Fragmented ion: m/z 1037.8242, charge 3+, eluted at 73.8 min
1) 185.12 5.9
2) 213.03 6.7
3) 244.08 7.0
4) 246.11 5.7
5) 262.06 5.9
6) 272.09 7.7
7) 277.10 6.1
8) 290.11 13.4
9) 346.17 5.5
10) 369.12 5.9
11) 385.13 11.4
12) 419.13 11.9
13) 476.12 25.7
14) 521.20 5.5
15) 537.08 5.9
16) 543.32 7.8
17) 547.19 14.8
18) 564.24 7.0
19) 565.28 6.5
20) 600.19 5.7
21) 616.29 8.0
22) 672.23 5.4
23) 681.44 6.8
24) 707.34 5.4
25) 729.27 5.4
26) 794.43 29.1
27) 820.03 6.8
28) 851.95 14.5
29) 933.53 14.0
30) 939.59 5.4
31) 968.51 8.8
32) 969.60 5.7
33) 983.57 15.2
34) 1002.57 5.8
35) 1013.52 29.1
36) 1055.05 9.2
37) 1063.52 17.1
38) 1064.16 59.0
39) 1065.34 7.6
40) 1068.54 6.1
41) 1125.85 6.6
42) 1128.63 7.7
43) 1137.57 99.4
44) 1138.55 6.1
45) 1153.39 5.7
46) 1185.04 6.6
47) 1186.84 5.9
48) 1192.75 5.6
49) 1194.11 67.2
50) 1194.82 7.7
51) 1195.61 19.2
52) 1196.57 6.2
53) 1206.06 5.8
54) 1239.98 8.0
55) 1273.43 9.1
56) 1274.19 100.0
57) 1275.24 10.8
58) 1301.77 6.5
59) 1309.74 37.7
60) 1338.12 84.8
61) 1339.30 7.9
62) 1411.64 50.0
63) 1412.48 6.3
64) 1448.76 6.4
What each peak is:
mz,ion
185.12,y1+
543.32,y4+
672.23,y5+
983.57,y8+
1195.61,y10+
681.44,y11++
794.43,y13++
851.95,y14++
933.53,y15++
1013.52,y16++
1064.16,y17++
1137.57,y18++
1194.11,y19++
1274.19,y20++
1309.74,y21++
1338.12,y22++
1411.64,y23++
290.11,b2+
1055.05,y17-H2O++
1128.63,y18-H2O++
419.13,b3-H2O+
476.12,b4-H2O+
547.19,b5-H2O+
707.34,b6-H2O+
1068.54,b9-H2O+
262.06,a2+
1196.57,y10+ isotope
Likeliest peptide: EC(cam)FGAC(cam)LFTC(cam)YDLLR(+10)PDVVLETAWR(+10) - 99%
Theoretical neutral mass: 3110.4567 Da
Bond coverage: 17 of 24
Taxon: Homo sapiens
Residues the ladder does not order: E1-C2, P16-D17, V18-L20, T22-W24

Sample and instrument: The specimen is from Homo sapiens. Experimental condition: strain: HEK293 Flp-In T-REx; material: whole cell lysate; medium: SILAC DMEM high glucose with 10% dialyzed FBS; time: 72 h after siRNA transfection; silac mix: TRABD siRNA versus non-targeting siRNA. Enzymatic digestion was performed using trypsin. The instrument in this experiment was Orbitrap Ascend; ions were fragmented by HCD. Fragment tolerance: 0.5 m/z.